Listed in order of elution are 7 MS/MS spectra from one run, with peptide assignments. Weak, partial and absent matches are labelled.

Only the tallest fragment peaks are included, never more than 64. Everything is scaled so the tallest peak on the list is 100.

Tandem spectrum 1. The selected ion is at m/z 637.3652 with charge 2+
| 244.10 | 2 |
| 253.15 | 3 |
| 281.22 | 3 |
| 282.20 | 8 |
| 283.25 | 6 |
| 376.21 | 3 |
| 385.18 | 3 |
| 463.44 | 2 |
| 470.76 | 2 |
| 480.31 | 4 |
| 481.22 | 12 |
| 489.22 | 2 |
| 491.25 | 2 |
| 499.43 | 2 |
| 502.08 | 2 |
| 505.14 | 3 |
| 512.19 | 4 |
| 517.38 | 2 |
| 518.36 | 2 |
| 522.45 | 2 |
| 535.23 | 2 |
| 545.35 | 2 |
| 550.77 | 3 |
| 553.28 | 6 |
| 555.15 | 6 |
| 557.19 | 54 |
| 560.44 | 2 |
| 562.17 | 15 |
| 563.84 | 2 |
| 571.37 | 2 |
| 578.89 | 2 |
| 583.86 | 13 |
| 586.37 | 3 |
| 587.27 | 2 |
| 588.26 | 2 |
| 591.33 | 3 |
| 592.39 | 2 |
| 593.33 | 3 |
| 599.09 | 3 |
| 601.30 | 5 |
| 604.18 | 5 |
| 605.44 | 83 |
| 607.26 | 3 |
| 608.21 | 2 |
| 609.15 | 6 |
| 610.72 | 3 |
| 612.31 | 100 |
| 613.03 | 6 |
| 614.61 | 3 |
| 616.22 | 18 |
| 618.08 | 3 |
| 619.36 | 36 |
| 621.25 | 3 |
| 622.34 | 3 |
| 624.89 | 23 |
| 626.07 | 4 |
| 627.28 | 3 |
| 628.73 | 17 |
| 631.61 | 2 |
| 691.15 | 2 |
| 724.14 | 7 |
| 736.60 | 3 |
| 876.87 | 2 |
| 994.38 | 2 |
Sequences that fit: unidentified

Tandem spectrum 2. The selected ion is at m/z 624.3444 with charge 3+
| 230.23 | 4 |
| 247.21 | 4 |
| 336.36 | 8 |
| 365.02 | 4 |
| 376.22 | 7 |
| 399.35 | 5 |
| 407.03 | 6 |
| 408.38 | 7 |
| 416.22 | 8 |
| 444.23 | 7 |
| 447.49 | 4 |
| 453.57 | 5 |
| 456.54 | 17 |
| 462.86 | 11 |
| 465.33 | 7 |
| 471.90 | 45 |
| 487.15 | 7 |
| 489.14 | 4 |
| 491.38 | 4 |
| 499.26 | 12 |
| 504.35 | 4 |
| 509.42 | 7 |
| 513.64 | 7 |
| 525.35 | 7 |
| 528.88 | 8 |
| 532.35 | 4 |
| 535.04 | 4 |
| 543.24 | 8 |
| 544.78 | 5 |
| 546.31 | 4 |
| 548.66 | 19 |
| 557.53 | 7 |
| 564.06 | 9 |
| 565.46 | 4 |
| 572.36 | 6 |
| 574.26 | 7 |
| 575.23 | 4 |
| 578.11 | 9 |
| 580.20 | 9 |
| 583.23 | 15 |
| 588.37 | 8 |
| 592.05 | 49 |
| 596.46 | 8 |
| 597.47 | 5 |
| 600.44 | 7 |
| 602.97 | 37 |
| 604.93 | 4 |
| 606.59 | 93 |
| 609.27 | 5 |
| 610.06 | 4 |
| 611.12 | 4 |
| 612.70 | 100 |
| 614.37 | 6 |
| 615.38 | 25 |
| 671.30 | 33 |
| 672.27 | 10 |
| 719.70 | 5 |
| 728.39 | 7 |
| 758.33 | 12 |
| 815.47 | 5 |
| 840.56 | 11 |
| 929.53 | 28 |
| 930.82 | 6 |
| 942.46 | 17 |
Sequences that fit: {"(+229.16)-VLTANSNPSSPSAAK(+42.01)R": "firm"}
Formula: C76[13C]4H136N23[15N]O27; Bonds covered: 10 of 15
Peak annotations:
y6++	336.36
y3	416.22
y9-H2O++	462.86
y9++	471.90
y4	487.15
b3-H2O	525.35
y10++	528.88
b3	543.24
y11++	572.36
y5	574.26
b10-H2O++	592.05
b4	614.37
y6	671.30
y6 isotope	672.27
b5	728.39
y7	758.33
b6	815.47
b7	929.53
y9	942.46

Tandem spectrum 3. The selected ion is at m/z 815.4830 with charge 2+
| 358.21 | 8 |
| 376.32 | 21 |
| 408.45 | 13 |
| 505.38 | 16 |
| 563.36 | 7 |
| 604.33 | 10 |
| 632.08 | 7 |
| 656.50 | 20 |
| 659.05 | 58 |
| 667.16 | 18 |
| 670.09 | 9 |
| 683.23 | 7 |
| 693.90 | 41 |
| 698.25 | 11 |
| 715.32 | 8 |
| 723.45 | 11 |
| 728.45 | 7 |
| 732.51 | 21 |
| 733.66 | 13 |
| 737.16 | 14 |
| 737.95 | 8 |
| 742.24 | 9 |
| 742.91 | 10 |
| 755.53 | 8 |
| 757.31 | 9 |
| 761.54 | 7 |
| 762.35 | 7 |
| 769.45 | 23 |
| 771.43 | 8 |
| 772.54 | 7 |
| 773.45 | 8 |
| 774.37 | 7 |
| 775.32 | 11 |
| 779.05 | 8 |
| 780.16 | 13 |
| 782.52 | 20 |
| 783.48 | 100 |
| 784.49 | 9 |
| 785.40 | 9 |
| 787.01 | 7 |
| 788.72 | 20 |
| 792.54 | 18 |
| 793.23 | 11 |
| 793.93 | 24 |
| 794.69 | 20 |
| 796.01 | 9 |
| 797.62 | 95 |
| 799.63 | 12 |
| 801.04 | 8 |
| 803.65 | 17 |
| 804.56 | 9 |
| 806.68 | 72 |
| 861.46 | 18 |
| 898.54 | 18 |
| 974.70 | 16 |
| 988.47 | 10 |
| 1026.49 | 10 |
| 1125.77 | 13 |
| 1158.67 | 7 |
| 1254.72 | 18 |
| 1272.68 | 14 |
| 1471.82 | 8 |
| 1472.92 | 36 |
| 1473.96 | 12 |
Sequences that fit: {"(+229.16)-LEK(+42.01)QQQDLK(+229.16)": "tentative"}
Peak annotations:
y1	376.32
y3	604.33
y4-NH3	715.32
y4	732.51
prec-H2O++	806.68
b5	898.54
y6	988.47
b6	1026.49
y7	1158.67
b8	1254.72

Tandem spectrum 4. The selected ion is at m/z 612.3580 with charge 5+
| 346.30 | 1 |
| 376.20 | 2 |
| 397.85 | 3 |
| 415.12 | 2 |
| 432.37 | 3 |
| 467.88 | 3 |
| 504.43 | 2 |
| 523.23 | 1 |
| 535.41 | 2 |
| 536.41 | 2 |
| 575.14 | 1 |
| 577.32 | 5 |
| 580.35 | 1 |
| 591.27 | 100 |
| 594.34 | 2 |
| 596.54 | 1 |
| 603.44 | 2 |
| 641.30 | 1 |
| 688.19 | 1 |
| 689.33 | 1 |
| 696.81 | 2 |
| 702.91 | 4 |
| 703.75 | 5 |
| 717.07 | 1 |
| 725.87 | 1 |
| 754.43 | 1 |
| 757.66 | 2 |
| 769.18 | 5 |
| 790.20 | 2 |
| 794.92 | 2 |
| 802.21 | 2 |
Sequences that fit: unassigned

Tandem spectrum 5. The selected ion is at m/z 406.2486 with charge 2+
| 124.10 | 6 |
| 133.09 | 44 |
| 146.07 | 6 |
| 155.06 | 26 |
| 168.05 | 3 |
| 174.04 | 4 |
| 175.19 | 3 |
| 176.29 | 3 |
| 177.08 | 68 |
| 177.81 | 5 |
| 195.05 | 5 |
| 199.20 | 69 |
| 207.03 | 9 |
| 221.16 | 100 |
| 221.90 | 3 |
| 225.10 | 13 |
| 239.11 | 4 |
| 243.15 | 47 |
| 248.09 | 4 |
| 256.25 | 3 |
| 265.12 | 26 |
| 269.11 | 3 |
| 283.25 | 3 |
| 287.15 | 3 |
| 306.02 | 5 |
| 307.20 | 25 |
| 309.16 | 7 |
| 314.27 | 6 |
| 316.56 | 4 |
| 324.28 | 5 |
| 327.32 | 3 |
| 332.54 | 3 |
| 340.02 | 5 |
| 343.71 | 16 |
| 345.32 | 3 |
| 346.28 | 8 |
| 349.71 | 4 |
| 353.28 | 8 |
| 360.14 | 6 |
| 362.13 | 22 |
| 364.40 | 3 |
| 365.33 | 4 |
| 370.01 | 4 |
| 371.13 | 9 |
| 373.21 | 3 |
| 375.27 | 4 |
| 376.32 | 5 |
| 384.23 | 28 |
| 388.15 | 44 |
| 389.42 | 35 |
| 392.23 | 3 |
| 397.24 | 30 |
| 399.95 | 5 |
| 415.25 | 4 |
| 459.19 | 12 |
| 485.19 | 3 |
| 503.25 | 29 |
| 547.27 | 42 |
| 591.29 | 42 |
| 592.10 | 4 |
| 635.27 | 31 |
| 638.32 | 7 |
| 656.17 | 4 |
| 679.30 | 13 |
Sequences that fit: not identified

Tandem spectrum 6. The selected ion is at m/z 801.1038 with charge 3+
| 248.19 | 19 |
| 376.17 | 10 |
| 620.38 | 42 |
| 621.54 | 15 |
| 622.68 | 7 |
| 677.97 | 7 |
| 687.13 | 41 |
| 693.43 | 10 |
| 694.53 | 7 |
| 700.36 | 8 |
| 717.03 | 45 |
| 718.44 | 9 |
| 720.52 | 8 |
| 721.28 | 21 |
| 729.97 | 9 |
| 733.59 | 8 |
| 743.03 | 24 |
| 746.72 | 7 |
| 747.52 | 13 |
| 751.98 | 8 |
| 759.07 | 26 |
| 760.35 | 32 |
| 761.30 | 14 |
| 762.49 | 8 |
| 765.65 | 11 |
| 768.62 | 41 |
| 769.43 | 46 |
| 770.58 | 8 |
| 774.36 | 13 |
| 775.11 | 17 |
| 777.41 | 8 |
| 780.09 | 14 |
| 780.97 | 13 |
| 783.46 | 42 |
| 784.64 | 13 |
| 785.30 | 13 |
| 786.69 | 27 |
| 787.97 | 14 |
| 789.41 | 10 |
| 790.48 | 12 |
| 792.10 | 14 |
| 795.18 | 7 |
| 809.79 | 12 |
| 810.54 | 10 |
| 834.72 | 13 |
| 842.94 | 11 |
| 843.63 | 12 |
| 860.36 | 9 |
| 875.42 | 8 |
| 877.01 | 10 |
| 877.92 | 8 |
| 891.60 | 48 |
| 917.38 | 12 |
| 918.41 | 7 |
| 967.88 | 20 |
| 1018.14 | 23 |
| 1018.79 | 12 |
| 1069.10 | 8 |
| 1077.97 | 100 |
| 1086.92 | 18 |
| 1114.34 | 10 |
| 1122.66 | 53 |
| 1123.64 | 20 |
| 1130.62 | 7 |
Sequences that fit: unidentified

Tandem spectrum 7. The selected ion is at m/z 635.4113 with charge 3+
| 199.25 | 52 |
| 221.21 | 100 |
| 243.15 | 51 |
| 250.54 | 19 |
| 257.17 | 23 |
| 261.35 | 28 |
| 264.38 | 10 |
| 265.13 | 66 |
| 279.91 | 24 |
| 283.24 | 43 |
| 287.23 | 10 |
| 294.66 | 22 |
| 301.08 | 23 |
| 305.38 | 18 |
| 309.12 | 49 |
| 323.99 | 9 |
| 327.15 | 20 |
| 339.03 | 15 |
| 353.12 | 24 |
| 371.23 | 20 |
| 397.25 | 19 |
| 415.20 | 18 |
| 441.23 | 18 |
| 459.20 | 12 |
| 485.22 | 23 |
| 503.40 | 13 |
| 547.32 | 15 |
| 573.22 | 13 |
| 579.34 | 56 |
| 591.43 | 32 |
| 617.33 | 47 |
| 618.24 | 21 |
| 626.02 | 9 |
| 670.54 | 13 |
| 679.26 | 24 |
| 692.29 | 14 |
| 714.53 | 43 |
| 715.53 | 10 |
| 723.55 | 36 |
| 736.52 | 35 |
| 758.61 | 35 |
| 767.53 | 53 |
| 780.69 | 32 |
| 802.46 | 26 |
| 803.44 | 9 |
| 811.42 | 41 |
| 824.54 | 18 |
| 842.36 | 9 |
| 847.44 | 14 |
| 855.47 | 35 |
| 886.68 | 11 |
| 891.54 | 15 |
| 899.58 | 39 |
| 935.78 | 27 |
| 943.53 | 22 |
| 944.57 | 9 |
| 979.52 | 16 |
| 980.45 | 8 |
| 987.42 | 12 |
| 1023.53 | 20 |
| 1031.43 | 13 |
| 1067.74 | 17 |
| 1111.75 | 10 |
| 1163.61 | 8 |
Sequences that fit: unassigned

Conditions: Sample organism: Homo sapiens. The protease here was trypsin. Instrument: Orbitrap Fusion; fragmentation: CID. Fragment m/z values are accurate only to about 0.5.